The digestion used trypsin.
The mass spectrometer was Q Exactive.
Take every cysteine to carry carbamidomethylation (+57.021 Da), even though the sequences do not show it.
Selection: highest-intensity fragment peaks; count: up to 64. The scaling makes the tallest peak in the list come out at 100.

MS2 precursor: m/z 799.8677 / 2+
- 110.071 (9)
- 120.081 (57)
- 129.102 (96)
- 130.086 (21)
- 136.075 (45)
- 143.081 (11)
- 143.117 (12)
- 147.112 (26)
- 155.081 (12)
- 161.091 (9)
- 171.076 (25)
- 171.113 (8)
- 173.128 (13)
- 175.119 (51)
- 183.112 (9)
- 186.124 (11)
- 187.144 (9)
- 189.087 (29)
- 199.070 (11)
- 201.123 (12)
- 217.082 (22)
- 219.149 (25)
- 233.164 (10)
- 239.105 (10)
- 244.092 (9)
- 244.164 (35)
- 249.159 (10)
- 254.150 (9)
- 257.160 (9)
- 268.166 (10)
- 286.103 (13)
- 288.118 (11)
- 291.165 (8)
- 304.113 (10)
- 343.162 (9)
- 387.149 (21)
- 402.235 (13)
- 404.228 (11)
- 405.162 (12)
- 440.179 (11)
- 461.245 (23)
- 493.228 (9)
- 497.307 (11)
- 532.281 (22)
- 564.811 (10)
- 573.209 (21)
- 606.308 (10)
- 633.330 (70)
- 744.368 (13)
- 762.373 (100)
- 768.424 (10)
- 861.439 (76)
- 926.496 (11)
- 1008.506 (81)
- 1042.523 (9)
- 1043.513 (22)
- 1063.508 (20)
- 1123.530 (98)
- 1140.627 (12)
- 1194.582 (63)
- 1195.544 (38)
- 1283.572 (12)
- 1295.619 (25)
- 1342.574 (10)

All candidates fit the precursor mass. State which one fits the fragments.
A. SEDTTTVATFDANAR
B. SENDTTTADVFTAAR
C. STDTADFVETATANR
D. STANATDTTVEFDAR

Answer: C
Matched b and y ion counts: 2 for A, 2 for B, 13 for C and 2 for D.

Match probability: 99%
Explained peaks:
mz,ion
120.081,imm F
161.091,a2
171.076,b2-H2O
175.119,y1
189.087,b2
199.070,internal TD-H2O
217.082,internal TD
286.103,b3-H2O
288.118,internal DTA
304.113,b3
387.149,b4-H2O
405.162,b4
461.245,y4
532.281,y5
573.209,b6-H2O
633.330,y6
744.368,y7-H2O
762.373,y7
861.439,y8
1008.506,y9
1123.530,y10
1194.582,y11
1295.619,y12